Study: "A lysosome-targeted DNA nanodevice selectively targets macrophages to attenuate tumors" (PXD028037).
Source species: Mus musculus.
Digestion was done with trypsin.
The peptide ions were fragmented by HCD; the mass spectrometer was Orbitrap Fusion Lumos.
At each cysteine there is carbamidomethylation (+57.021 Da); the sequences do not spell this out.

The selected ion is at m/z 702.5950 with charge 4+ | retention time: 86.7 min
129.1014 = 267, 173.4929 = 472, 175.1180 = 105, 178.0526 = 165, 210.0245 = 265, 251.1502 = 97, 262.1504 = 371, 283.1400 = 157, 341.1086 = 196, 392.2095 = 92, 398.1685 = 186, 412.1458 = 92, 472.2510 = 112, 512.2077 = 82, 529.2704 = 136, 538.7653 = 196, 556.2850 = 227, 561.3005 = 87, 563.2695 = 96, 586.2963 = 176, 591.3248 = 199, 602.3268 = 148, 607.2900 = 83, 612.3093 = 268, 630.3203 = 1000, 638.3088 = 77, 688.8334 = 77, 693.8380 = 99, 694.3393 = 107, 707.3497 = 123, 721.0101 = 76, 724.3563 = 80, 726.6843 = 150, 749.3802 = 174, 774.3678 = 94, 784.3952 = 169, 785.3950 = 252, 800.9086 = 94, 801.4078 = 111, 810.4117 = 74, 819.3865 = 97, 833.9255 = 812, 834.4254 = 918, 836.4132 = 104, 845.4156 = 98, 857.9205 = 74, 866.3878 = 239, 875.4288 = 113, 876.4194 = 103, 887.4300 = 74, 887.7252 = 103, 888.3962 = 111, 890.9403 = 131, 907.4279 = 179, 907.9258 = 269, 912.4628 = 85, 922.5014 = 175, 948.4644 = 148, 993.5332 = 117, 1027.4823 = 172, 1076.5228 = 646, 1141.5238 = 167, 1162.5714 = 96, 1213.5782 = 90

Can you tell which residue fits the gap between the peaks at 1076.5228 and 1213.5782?
They sit 137.0554 apart, and that matches histidine (H) (residue mass 137.0589).

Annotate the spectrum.
175.1180 y1 +R, 262.1504 y2 +S, 563.2695 y5 +SVD, 866.3878 y8 +STD, 1076.5228 y10 +PL, 538.7653 y10++, 1213.5782 y11 +H, 607.2900 y11++, 707.3497 y13++ +SL, 785.3950 y15++ +GV, 833.9255 y16++ +P, 556.2850 y16+++, 890.9403 y17++ +N, 948.4644 y18++ +D, 694.3393 y20+++ +GQ, 726.6843 y21+++ +P, 472.2510 b4, 529.2704 b5 +G, 630.3203 b6 +T, 784.3952 b8 +PG, 912.4628 b9 +Q, 1027.4823 b10 +D, 1141.5238 b11 +N, 612.3093 b6-H2O, 688.8334 b14-H2O++, 857.9205 b17-NH3++, 602.3268 a6, 251.1502 internal LH, 283.1400 internal PGQ, 398.1685 internal PGQD, 512.2077 internal PGQDN, 591.3248 internal PGVSLH, 834.4254 y16++ M+1

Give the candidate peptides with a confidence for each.
  DRTVGTPGQDNPGVSLHPLSTDSVDSR | near certain

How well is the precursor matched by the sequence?
The computed m/z is 702.5943; the error is therefore +1.0 ppm.

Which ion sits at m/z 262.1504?
The m/z 262.1504 peak is y2, meaning the last 2 residues (SR), charge 1+.

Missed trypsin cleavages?
1: after R2.